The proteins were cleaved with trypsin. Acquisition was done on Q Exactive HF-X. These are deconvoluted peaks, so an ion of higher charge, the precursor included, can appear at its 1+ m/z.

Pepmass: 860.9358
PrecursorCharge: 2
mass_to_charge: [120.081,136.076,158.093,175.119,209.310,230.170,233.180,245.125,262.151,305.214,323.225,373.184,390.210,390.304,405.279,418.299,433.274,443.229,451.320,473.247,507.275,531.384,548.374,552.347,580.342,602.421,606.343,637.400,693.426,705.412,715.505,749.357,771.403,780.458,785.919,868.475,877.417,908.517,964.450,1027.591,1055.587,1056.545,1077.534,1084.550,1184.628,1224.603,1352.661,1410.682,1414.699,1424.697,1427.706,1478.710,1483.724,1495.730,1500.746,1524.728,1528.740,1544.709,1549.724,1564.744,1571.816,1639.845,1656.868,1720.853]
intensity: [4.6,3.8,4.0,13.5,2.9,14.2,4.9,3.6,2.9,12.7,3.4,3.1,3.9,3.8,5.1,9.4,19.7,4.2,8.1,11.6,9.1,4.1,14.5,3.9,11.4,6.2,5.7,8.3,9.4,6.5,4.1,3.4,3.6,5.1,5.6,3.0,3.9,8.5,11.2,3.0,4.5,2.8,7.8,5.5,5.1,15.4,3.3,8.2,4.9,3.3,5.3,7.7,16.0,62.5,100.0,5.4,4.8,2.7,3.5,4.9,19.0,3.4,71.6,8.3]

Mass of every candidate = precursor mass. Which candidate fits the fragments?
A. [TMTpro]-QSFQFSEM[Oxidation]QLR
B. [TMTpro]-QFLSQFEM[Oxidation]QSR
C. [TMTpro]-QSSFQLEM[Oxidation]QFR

Option B, [TMTpro]-QFLSQFEM[Oxidation]QSR.

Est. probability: 0.99
Marked peaks: {"b1": 433.274, "y10-CH4SO": 1224.603, "y1": 175.119, "cleaved tag": 305.214, "y4-CH4SO": 473.247, "b2": 580.342, "y8-CH4SO": 964.450, "b3": 693.426, "b5": 908.517, "y9-CH4SO": 1077.534, "b7": 1184.628, "a1": 405.279, "b4": 780.458, "b10-H2O": 1528.740, "immonium F": 120.081, "b6": 1055.587, "y1-NH3": 158.093, "a2": 552.347, "y3": 390.210, "y7-CH4SO": 877.417, "y2-NH3": 245.125, "y6-CH4SO": 749.357, "y3-NH3": 373.184, "a6": 1027.591, "y2": 262.151}